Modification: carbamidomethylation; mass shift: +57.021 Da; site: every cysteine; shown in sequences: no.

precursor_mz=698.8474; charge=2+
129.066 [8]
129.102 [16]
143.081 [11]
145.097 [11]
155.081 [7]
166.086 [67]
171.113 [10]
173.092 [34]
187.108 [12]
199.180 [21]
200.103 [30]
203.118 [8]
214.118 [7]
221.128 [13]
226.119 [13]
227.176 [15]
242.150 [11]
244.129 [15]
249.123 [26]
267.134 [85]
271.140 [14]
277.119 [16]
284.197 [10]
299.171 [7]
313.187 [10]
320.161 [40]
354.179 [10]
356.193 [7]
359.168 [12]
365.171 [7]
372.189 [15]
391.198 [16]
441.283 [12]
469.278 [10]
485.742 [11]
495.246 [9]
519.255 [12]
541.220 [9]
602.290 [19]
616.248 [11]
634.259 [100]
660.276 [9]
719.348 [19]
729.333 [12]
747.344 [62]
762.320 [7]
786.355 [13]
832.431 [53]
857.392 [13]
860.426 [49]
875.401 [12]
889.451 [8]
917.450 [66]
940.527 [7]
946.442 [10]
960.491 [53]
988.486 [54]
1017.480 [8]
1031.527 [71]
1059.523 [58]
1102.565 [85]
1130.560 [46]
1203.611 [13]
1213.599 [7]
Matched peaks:
- 166.086: y1
- 267.134: y2
- 359.168: b3
- 634.259: b5
- 747.344: b6
- 860.426: b7
- 917.450: b8
- 988.486: b9
- 1059.523: b10
- 1130.560: b11
- 249.123: y2-H2O
- 320.161: y3-H2O
- 391.198: y4-H2O
- 519.255: y6-H2O
- 616.248: b5-H2O
- 729.333: b6-H2O
- 365.171: b6-H2O 2+
- 485.742: b9-H2O 2+
- 1213.599: b12-H2O
- 719.348: a6
- 832.431: a7
- 889.451: a8
- 960.491: a9
- 1031.527: a10
- 1102.565: a11
- 129.066: internal GA
- 143.081: internal AA
- 145.097: internal AT-CO
- 155.081: internal AT-H2O
- 171.113: internal IG
- 173.092: internal AT
- 199.180: internal LI-CO
- 200.103: internal GAA
- 214.118: internal AAA
- 226.119: internal AAT-H2O
- 227.176: internal LI
- 242.150: internal IGA
- 244.129: internal AAT
- 271.140: internal GAAA
- 284.197: internal LIG
- 313.187: internal IGAA
Call: SRDGW[Dioxidation]LIGAAATF [0.85]
Modified residues: dioxidation on W5
Formula: C62H93N17O20
Theoretical neutral mass: 1395.6783 Da
Precursor error: +1.4 ppm
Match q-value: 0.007
Source protein: Probable voltage-dependent anion-selective channel (vdac-1, Q21752)
Location: 145-157
Precursor neutral mass: 1395.680 Da
Residues the ladder does not order: S1-D3, G4-W5

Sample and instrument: This one is from Caenorhabditis elegans. Experimental condition: strain: syp-4::ha(ie29); gfp::cosa-1(meIs8); genotype: HA-tagged SYP-4, GFP-tagged COSA-1; material: meiotic nuclei from germline; time: young adult (48 hours after L1); medium: peptone-enriched nematode growth medium with E. coli OP50; treatment: bait: anti-HA antibody (SYP-4::HA); extract: anti-HA immunoprecipitation, in-gel digestion. Protein cleavage by chymotrypsin.